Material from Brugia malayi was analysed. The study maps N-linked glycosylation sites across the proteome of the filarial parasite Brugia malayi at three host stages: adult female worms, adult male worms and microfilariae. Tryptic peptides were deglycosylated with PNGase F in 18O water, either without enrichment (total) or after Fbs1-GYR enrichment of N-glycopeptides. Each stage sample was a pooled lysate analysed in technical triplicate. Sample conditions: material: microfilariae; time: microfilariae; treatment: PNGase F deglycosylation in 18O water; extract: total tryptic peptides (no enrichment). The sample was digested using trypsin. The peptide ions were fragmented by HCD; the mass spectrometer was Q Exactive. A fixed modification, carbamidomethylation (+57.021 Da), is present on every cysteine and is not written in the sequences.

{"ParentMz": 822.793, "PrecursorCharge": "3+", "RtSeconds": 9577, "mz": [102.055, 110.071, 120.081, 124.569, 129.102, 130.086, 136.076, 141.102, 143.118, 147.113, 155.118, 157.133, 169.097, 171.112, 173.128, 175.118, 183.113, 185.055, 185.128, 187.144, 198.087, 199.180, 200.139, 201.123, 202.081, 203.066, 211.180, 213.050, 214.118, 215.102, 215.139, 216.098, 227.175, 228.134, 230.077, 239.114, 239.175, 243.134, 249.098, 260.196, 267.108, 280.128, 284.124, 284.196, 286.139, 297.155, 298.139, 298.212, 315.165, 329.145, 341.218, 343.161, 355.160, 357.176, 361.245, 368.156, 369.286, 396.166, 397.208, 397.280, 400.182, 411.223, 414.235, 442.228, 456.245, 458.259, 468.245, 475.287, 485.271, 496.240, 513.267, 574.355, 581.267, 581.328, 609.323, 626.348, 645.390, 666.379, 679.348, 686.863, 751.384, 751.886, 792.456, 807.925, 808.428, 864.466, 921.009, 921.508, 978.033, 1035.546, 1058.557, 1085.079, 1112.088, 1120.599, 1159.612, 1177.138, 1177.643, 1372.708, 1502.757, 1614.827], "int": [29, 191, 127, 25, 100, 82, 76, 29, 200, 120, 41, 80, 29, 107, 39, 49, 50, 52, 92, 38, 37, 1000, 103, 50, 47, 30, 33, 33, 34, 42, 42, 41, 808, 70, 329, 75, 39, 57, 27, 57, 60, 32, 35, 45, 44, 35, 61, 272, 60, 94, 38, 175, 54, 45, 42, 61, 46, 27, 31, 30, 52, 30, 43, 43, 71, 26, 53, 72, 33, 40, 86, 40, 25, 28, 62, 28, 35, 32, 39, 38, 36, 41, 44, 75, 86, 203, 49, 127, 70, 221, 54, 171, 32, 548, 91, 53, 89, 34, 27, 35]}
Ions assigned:
147.113: y1
260.196: y2
361.245: y3
475.287: y4
574.355: y5
645.390: y6
792.456: y7
921.508: y8
1058.557: y9
1159.612: y10
1372.708: y12
686.863: y12 2+
751.384: y13 2+
807.925: y14 2+
864.466: y15 2+
921.009: y16 2+
978.033: y17 2+
1035.546: y18 2+
1085.079: y19 2+
1120.599: y20 2+
1177.138: y21 2+
227.175: b2
298.212: b3
397.280: b4
626.348: b6
129.102: y1-H2O
130.086: y1-NH3
458.259: y4-NH3
1112.088: y20-NH3 2+
609.323: b6-NH3
199.180: a2
369.286: a4
143.118: internal AV-CO
157.133: internal LA-CO
171.112: internal AV
173.128: internal VT-CO
183.113: internal VT-H2O
185.128: internal LA
187.144: internal TL-CO
198.087: internal NT-H2O
200.139: internal NI-CO
201.123: internal VT
202.081: internal DN-CO
214.118: internal NV
215.102: internal VD
215.139: internal TL
216.098: internal NT
228.134: internal NI
230.077: internal DN
239.114: internal TH
243.134: internal LE
249.098: internal HE-H2O
267.108: internal HE
284.196: internal LAV
286.139: internal AVD
297.155: internal NVT-H2O
315.165: internal NVT
329.145: internal VDN
341.218: internal NII
343.161: internal DNI
357.176: internal LEN
368.156: internal THE
400.182: internal AVDN
442.228: internal VDNI
456.245: internal DNII
102.055: Imm-E
110.071: Imm-H
120.081: Imm-F
751.886: y13 2+ isotope
808.428: y14 2+ isotope
1177.643: y21 2+ isotope
Call: ILAVDNIILENVTHEFAVNTLK - 0.99
Chemical formula: C112H184N28O34; Theoretical neutral mass: 2465.3530 Da; Bond coverage: 20 of 21; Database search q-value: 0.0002; Protein: BMA-DLG-1 (Bma-dlg-1, A0A0I9N4K6); Organism: Brugia malayi; Neutral mass: 2465.357 Da